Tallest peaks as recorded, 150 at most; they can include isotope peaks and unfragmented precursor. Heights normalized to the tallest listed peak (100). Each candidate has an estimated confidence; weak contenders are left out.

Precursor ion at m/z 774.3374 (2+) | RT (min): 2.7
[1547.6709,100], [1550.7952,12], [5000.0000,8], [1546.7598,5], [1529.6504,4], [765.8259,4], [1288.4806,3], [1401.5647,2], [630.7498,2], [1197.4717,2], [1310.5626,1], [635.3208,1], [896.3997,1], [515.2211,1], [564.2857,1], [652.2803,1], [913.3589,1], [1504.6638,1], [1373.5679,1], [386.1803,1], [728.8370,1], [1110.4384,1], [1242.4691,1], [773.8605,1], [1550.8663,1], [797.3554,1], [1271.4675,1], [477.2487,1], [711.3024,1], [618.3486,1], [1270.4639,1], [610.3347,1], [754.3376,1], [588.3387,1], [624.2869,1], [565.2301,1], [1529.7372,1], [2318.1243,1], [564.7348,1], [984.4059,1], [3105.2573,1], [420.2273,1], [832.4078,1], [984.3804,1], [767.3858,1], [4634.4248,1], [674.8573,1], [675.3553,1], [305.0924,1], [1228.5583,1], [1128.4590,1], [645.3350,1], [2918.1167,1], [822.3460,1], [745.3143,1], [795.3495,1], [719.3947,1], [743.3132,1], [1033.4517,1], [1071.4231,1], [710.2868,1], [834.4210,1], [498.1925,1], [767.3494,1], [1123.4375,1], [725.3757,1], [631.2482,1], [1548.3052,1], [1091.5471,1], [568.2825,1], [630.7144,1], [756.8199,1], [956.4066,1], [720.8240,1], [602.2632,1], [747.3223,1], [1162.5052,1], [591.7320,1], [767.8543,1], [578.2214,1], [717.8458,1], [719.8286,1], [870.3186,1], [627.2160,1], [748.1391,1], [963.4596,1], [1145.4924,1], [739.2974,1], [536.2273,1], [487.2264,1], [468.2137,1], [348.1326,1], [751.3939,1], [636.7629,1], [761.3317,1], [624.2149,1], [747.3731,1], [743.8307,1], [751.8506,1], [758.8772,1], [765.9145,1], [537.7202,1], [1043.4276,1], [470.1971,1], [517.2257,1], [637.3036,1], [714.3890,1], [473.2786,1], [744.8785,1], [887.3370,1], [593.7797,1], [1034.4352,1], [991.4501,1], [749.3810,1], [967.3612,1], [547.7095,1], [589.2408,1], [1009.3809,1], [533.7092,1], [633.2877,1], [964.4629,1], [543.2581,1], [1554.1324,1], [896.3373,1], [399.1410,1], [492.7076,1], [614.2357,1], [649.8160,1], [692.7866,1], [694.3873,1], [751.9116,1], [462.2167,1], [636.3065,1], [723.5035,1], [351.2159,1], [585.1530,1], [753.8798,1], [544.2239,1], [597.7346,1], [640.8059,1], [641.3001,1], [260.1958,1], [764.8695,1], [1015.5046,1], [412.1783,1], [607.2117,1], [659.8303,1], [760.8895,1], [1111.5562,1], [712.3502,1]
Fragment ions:
y2: 260.20
y3: 420.23
y4: 477.25
y5: 564.29
y6: 635.32
y7: 795.35
y8: 896.40
y9: 1033.45
y9++: 517.23
y10: 1162.51
b3: 386.18
b4: 515.22
b5: 652.28
b7: 913.36
b8: 984.41
b8++: 492.71
b9: 1071.42
b9++: 536.23
b10: 1128.46
b10++: 564.73
b11: 1288.48
b12: 1401.56
y10-NH3: 1145.49
y11-NH3++: 630.75
y12-H2O: 1373.57
b4-NH3: 498.19
b7-NH3: 896.34
b8-NH3: 967.36
b10-H2O: 1110.44
b11-H2O: 1270.46
b11-NH3: 1271.47
a4: 487.23
a5: 624.29
a8: 956.41
a9: 1043.43
precursor-NH3++: 765.83
precursor: 1547.67
y11-NH3++ isotope: 631.25
Top candidate: RNDEHTC(+57.02)ASGC(+57.02)LK
Confidence: about even
Other contenders: RNDEHTC(+57.02)ASGC(+57.02)IK [about even]
These differ only by I and L, which have the same mass.

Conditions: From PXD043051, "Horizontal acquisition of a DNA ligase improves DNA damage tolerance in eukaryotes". Sample organism: Adineta vaga. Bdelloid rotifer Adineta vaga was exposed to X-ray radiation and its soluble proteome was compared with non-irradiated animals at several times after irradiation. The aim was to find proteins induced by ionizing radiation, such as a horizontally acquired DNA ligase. Recorded for this sample: material: whole animal soluble protein extract. Protease used: trypsin. For these measurements the instrument was timsTOF Pro.